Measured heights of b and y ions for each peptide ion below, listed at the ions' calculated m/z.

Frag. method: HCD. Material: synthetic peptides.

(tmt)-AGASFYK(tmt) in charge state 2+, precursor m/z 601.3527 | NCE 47
301.207 51 b1
358.229 60 b2
376.276 100 y1
429.266 53 b3
516.298 77 b4
539.339 35 y2
663.366 22 b5
686.407 11 y3
773.440 10 y4
826.430 6 b6
901.498 7 y6

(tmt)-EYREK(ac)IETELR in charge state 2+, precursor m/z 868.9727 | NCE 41
175.119 100 y1
288.203 99 y2
359.213 39 b1
417.246 6 y3
489.266 8 b5^2
518.293 19 y4
522.276 13 b2
545.808 4 b6^2
610.330 14 b7^2
647.336 7 y5
660.854 4 b8^2
678.377 6 b3
689.870 10 y10^2
725.375 8 b9^2
760.420 8 y6
807.420 37 b4
930.525 10 y7
977.525 3 b5
1059.568 8 y8
1090.609 2 b6
1219.652 6 b7
1449.742 6 b9

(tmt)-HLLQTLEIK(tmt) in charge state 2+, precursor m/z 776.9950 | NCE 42
367.229 100 b1
376.276 55 y1
480.313 53 b2
489.360 27 y2
593.397 23 b3
618.402 15 y3
721.456 12 b4
731.486 10 y4
822.503 7 b5
832.534 11 y5
960.593 5 y6
1064.630 6 b7

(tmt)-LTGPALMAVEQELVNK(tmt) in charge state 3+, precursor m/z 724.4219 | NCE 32
343.254 5 b1
376.276 41 y1
480.290 3 y6^2
490.319 100 y2
589.387 69 y3
669.413 23 b5
695.384 5 y10^2
702.471 42 y4
782.497 63 b6
831.514 24 y5
913.538 32 b7
959.572 17 y6
984.575 48 b8
1083.643 34 b9
1088.615 14 y7
1187.683 4 y8
1212.686 20 b10

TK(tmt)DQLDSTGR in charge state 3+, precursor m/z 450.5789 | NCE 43
175.119 52 y1
232.140 12 y2
287.674 9 b3^2
333.188 15 y3
420.220 100 y4
459.313 57 b2
535.247 85 y5
574.340 46 b3
648.331 25 y6
702.398 15 b4
891.417 4 y8

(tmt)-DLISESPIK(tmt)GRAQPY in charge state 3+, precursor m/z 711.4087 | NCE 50
182.081 5 y1
279.134 19 y2
345.197 100 b1
458.281 44 b2
571.365 20 b3
658.397 11 b4
691.352 3 y6
787.440 8 b5
874.472 6 b6

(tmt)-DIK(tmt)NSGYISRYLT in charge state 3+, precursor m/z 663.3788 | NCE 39
120.066 8 y1
233.150 5 y2
345.197 92 b1
408.273 15 b3^2
458.281 18 b2
465.295 16 b4^2
508.811 13 b5^2
537.321 68 b6^2
552.314 4 y4
618.853 100 b7^2
639.346 10 y5
675.395 35 b8^2
718.911 23 b9^2
752.430 9 y6
765.927 7 y11^2
822.470 18 y12^2
915.493 21 y7
972.515 8 y8
1059.547 9 y9
1173.590 9 y10
1236.699 2 b7

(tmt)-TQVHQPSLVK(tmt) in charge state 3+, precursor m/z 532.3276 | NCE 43
331.218 16 b1
348.206 17 b4^2
376.276 63 y1
412.235 14 b5^2
459.276 93 b2
475.344 40 y2
504.277 1 b7^2
558.345 100 b3
588.428 17 y3
675.460 24 y4
695.404 25 b4
772.513 35 y5
823.462 3 b5

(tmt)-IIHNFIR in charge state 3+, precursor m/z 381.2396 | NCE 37
175.119 47 y1
288.203 13 y2
297.202 7 b3^2
343.254 100 b1
343.690 4 y5^2
354.224 6 b4^2
400.232 2 y6^2
427.758 1 b5^2
435.271 17 y3
456.338 65 b2
549.314 34 y4
593.397 5 b3
686.373 4 y5
799.457 2 y6

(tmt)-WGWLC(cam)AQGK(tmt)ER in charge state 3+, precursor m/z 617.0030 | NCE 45
175.119 89 y1
304.162 10 y2
416.250 35 b1
473.271 85 b2
539.287 7 y7^2
595.829 10 y8^2
659.350 100 b3
717.380 9 y10^2
718.441 15 y4
772.434 40 b4
846.500 11 y5
917.537 16 y6
932.465 14 b5
1077.567 36 y7
1131.561 8 b7
1190.651 18 y8
1433.752 12 y10

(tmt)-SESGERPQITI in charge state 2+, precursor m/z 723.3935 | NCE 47
132.102 18 y1
233.150 44 y2
317.202 80 b1
346.234 2 y3
438.225 20 b6^2
446.245 100 b2
486.751 2 b7^2
533.277 76 b3
550.780 15 b8^2
571.345 15 y5
590.298 94 b4
607.322 9 b9^2
719.341 100 b5
727.446 18 y6
913.510 7 y8
972.495 7 b7
1000.542 18 y9
1129.585 6 y10

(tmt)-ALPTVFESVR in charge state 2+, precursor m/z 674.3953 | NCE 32
175.119 42 y1
274.187 4 y2
301.207 80 b1
361.219 34 y3
414.291 89 b2
467.753 3 y8^2
490.262 2 y4
511.344 2 b3
524.295 1 y9^2
612.392 12 b4
637.330 6 y5
711.460 39 b5
736.399 4 y6
837.446 6 y7
858.529 13 b6
934.499 100 y8
987.571 24 b7
1047.583 29 y9
1074.603 13 b8
1173.672 8 b9